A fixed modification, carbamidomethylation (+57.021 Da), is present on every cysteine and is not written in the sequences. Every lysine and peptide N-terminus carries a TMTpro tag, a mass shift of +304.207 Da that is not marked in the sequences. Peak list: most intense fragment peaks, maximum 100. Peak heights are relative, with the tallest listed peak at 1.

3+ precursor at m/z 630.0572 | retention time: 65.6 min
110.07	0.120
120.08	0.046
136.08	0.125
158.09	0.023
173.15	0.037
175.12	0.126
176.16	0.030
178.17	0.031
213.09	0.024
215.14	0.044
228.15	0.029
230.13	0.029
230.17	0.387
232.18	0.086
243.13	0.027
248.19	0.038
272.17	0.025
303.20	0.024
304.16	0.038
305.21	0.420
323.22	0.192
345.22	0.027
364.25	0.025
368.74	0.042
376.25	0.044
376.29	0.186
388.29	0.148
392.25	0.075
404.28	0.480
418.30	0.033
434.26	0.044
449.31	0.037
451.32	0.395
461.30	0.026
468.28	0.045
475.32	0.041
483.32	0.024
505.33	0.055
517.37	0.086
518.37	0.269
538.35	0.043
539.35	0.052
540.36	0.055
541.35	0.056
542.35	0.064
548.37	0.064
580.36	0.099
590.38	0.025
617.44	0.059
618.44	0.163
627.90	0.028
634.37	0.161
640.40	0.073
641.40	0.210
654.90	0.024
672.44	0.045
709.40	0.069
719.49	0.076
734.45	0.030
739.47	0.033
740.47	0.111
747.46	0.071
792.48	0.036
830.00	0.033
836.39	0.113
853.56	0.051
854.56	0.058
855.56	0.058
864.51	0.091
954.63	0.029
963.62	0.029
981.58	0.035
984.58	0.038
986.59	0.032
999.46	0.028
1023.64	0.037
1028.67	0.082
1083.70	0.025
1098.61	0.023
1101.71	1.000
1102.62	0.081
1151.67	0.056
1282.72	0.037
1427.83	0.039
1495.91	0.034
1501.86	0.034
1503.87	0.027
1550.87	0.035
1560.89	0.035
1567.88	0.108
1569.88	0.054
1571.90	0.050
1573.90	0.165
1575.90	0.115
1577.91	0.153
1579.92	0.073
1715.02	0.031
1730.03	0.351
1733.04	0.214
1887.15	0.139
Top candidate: SLEIKEEK (confidence 0.90)
Precursor error: -0.0 ppm; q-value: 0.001; Neutral mass: 1887.150 Da; Residues whose order the peaks leave open: none
Peak identities: 451.32 y1, 580.36 y2, 709.40 y3, 627.90 y5^2, 392.25 b1, 505.33 b2, 634.37 b3, 747.46 b4, 590.38 b5^2, 654.90 b6^2, 364.25 a1, 305.21 cleaved tag

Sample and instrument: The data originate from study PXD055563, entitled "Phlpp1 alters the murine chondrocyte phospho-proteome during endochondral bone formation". Taxonomy: Mus musculus. Sample conditions: material: chondrocytes; extract: total protein (unenriched); fraction: 06. The sample was digested using trypsin. Source instrument: Orbitrap Fusion Lumos.